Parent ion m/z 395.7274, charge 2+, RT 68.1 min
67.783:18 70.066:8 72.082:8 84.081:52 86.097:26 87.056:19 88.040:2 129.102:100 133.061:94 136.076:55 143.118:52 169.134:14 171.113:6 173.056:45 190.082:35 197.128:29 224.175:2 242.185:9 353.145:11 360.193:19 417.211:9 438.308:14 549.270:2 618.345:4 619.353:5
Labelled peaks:
- 70.066: immonium P
- 72.082: immonium V
- 84.081: immonium K-NH3
- 86.097: immonium L/I
- 87.056: immonium N
- 133.061: y1+
- 136.076: immonium Y
- 169.134: internal PV-CO
- 173.056: y2-NH3+
- 190.082: y2+
- 197.128: internal PV
- 224.175: b2-H2O+
- 242.185: b2+
- 353.145: y3+
- 360.193: internal PVY
- 417.211: internal PVYG
- 438.308: b4+
- 549.270: y5+
Possible peptides:
1. KLPVYGN, probability 99%
Formula: C37H59N9O10; Cleavages seen: 4 of 6; Measured neutral mass: 789.440 Da

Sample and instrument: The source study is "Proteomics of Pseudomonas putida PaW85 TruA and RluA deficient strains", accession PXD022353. The sample under study is from Pseudomonas putida KT2440. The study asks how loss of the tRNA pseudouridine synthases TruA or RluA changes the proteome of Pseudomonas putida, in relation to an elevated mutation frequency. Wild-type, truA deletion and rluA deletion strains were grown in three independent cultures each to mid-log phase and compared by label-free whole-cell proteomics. The sample: strain: PaW85 (KT2440 isogenic); material: whole cells; genotype: rluA deletion; medium: M9 glucose + casamino acids; time: mid-log phase. The protein sample was treated with trypsin for digestion. Data were collected on LTQ Orbitrap XL.